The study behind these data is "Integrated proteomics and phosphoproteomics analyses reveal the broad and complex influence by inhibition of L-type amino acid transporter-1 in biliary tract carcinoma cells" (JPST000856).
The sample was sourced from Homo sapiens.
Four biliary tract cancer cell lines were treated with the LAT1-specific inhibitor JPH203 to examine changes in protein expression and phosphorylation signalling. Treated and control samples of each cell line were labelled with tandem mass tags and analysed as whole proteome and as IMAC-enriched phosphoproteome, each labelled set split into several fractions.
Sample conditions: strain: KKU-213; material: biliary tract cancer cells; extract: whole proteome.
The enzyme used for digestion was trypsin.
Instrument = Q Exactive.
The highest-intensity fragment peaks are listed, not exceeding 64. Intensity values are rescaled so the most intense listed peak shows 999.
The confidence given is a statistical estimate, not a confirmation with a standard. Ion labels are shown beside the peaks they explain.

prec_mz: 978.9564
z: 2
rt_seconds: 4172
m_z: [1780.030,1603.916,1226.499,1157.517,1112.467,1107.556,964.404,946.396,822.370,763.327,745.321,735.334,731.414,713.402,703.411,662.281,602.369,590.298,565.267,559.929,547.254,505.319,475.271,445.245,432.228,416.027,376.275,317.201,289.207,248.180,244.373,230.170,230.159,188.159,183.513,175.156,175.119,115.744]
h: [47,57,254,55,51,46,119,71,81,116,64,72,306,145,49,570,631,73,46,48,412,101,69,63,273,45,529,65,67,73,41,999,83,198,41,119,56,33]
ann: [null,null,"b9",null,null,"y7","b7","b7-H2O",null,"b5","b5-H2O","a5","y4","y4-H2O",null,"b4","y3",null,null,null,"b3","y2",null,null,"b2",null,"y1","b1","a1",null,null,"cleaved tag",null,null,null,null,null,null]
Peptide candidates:
1. [+229.1629]-SDDDTSNFDEPEK[+229.1629] | 0.99
Molecular formula: C76[13C]8H127N17[15N]2O34; Cleavages seen: 11 of 12; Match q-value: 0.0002; Protein's organism: Homo sapiens; Precursor neutral mass: 1955.898 Da